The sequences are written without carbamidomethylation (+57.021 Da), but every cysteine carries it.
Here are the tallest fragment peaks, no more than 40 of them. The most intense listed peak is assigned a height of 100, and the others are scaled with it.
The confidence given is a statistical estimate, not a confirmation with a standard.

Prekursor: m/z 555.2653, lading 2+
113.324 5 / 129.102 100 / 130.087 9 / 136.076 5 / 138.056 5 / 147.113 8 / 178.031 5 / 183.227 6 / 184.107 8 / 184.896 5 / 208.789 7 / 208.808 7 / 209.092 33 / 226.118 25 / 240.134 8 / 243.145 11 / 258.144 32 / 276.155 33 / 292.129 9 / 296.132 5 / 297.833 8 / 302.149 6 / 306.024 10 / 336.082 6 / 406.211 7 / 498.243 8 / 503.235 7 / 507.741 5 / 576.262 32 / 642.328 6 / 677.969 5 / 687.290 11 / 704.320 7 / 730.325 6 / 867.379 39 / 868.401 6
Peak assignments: y1-H2O (129.102) | y1-NH3 (130.087) | Imm-Y (136.076) | y1 (147.113) | b2-NH3 (226.118) | b2 (243.145) | y2-H2O (258.144) | y2 (276.155) | YQ internal (292.129) | b3 (406.211) | y8++ (498.243) | y5 (576.262) | y6-NH3 (687.290) | y6 (704.320) | y7 (867.379)
Interpretation: NKYQGQDEK (near certain, 99%)
PTMs: none; Chemical formula: C46H72N14O18; Theoretical neutral mass: 1108.5149 Da; Precursor error: +1.0 ppm; Matched intensity: 68%; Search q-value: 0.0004

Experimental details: Derived from Homo sapiens. The sample: run type: fraction series; material: kidney cortex biopsy, pooled; fraction: gel slice 10. The peptides come from proteins digested with trypsin. MS/MS acquired on Q Exactive HF.